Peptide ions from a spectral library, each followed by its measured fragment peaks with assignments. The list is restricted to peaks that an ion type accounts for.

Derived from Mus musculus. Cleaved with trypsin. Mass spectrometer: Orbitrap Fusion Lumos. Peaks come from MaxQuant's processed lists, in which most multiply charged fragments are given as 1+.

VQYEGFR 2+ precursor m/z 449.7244
101.07 <57>(imm(Q)) 102.05 <36>(imm(E)) 120.08 <210>(imm(F)) 136.08 <195>(imm(Y)) 158.09 <90>(y(1)-NH3)
175.12 <246>(y(1)) 200.14 <41>(a(2)) 211.11 <164>(b(2)-NH3) 228.13 <219>(b(2)) 245.62 <30>(y(4)-H2O++)
305.16 <56>(y(2)-NH3) 322.19 <39>(y(2)) 362.18 <102>(y(3)-NH3) 379.21 <379>(y(3)) 490.24 <71>(y(4)-H2O)
508.25 <211>(y(4)) 654.29 <65>(y(5)-NH3) 671.31 <999>(y(5)) 781.36 <277>(y(6)-H2O) 782.35 <310>(y(6)-NH3)
799.37 <239>(y(6))
Confidence: almost certain, 99%

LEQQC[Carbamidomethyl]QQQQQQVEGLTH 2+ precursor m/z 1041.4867
156.08 <619>(y(1)) 215.14 <145>(a(2)) 239.11 <309>(y(2)-H2O) 243.13 <178>(b(2)) 257.12 <999>(y(2))
289.10 <232>(internal-QC[Carbamidomethyl]) 370.21 <112>(y(3)) 371.19 <249>(b(3)) 385.18 <144>(internal-QQQ) 417.16 <298>(internal-QQC[Carbamidomethyl])
427.23 <667>(y(4)) 499.25 <194>(b(4)) 513.24 <93>(internal-QQQQ) 538.26 <273>(y(5)-H2O) 545.21 <200>(internal-QQC[Carbamidomethyl]Q)
556.27 <699>(y(5)) 655.34 <438>(y(6)) 659.28 <167>(b(5)) 766.38 <280>(y(7)-NH3) 783.40 <171>(y(7))
787.34 <158>(b(6)) 893.45 <103>(y(8)-H2O) 894.43 <327>(y(8)-NH3) 898.38 <107>(b(7)-NH3) 911.45 <228>(y(8))
915.40 <179>(b(7)) 1022.49 <394>(y(9)-NH3) 1026.44 <136>(b(8)-NH3) 1039.51 <181>(y(9)) 1043.46 <146>(b(8))
1149.56 <87>(y(10)-H2O) 1150.55 <434>(y(10)-NH3) 1167.57 <281>(y(10)) 1171.52 <92>(b(9)) 1278.61 <451>(y(11)-NH3)
1295.63 <207>(y(11)) 1406.67 <342>(y(12)-NH3) 1423.69 <173>(y(12)) 1566.70 <207>(y(13)-NH3) 1583.72 <474>(y(13))
1694.75 <118>(b(14)-H2O) 1822.84 <170>(y(15)-NH3)
Confidence: almost certain, 99%

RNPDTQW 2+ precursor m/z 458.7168
101.07 <68>(imm(Q)) 159.09 <302>(imm(W)) 205.10 <365>(y(1)) 243.16 <55>(a(2)) 254.12 <131>(b(2)-NH3)
271.15 <429>(b(2)) 315.15 <75>(y(2)-H2O) 316.13 <219>(y(2)-NH3) 466.21 <83>(b(4)-NH3) 483.23 <999>(b(4))
556.28 <118>(a(5)) 566.27 <304>(b(5)-H2O) 584.28 <281>(b(5)) 684.34 <563>(a(6)) 694.33 <57>(b(6)-H2O)
712.34 <486>(b(6))
Confidence: highly likely, 95%